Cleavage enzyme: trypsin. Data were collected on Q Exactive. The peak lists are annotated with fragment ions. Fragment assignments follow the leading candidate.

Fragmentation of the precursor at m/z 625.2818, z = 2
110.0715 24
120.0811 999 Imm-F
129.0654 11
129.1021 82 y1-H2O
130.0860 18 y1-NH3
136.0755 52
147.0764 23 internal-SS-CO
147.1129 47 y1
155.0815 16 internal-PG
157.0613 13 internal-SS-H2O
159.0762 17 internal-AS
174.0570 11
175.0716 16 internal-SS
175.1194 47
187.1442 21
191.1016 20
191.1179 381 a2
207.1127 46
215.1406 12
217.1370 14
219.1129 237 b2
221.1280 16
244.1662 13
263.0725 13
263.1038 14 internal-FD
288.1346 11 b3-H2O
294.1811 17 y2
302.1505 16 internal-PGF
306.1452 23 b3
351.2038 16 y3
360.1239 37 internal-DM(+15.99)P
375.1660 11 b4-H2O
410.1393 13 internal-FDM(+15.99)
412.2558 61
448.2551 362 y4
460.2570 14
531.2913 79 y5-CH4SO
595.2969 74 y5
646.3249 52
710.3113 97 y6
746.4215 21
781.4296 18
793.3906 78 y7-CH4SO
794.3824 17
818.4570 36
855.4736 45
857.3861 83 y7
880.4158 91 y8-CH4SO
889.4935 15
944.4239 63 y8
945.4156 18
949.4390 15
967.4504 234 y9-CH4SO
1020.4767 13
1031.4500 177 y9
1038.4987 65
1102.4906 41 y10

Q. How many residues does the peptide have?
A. 11 amino acid residues.

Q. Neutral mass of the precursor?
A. A neutral mass of 1248.549 Da follows from (m/z − 1.00728) × 2.

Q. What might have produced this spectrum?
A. FASSFDM(+15.99)PGFK (very strong)

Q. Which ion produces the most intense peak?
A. m/z 120.0811 is identified as Imm-F, representing the immonium ion of phenylalanine.

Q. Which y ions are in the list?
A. y1, y2, y3, y4, y5, y6, y7, y8, y9 and y10.

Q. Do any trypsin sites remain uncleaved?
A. None were missed.

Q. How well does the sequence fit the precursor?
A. Expected m/z 625.2815; deviation +0.4 ppm.